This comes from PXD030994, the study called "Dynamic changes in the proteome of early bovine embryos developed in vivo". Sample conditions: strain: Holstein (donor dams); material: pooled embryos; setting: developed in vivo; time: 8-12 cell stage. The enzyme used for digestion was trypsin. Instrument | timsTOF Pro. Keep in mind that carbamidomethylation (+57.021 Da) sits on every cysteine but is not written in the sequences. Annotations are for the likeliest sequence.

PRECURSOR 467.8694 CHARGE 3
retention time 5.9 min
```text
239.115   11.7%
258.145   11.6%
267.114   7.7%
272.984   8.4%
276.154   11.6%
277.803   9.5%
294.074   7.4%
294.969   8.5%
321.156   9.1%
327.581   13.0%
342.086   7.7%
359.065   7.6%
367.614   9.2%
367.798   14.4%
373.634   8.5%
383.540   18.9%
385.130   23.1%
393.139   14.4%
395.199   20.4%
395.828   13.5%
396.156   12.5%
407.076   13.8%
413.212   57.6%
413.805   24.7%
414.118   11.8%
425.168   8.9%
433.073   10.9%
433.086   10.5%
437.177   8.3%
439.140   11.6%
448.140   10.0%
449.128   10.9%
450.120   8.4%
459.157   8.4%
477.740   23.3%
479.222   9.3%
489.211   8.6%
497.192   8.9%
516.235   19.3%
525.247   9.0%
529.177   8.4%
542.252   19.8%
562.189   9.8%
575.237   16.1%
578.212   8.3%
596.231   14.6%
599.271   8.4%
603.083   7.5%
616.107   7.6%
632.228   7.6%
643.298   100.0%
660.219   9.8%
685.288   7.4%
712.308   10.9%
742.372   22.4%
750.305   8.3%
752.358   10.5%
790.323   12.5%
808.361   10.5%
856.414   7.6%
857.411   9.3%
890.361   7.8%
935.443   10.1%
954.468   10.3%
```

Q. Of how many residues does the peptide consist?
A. Residue count: 12.

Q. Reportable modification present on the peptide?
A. Yes. On the peptide: oxidation on M2.

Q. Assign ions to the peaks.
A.
y2-H2O+ 258.145
y2+ 276.154
b4-CH4SO+ 385.130
y3-H2O+ 395.199
y3+ 413.212
b4+ 449.128
int. TEHE 497.192
y4+ 542.252
b6-CH4SO+ 596.231
a6+ 632.228
y5+ 643.298
b6+ 660.219
y6+ 742.372
y7+ 856.414
y8-H2O+ 935.443

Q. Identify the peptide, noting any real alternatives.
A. AM[Oxidation]DDPNVTEHEK
Match confidence: near certain, 99%

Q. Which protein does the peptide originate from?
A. Carnitine O-acetyltransferase (CRAT, Q08DN5), residues 481 to 492.

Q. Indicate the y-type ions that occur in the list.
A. y2, y3, y4, y5, y6 and y7.